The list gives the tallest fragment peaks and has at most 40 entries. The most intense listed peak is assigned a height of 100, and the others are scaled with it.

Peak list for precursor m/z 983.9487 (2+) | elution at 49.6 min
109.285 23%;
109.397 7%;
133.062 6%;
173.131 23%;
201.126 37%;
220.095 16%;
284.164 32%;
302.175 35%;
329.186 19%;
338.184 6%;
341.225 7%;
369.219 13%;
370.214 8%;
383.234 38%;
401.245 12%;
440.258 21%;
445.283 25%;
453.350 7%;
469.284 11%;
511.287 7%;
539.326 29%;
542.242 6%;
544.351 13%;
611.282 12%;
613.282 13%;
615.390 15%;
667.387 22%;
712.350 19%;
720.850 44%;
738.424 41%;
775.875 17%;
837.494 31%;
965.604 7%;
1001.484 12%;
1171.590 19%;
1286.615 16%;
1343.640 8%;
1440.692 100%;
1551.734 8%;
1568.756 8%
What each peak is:
133.062,y1 +N
220.095,y2 +S
542.242,b5
613.282,b6 +A
712.350,b7 +V
Rank 1: GHEFAAVTQNMDMTTLSN
Reliability: 0.90
Modifications: none | Molecular formula: C81H127N23O30S2 | Intensity explained: 8% | Bonds covered: 5 of 17 | From protein: Phosphoketolase family protein (C122C_1576, A0A9Q3SWF7) | Position in protein: 403-420 | Species: Leuconostoc gasicomitatum | Measured neutral mass: 1965.883 Da | Order not fixed by the main ion series: G1-A5, T8-L16

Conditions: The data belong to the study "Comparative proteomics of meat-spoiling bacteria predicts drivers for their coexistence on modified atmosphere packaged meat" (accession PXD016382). Experimental condition: material: bacterial cells; medium: meat simulation medium; time: exponential growth phase. Protein cleavage by trypsin. Spectra were acquired by HCD fragmentation; the instrument was Q Exactive HF-X.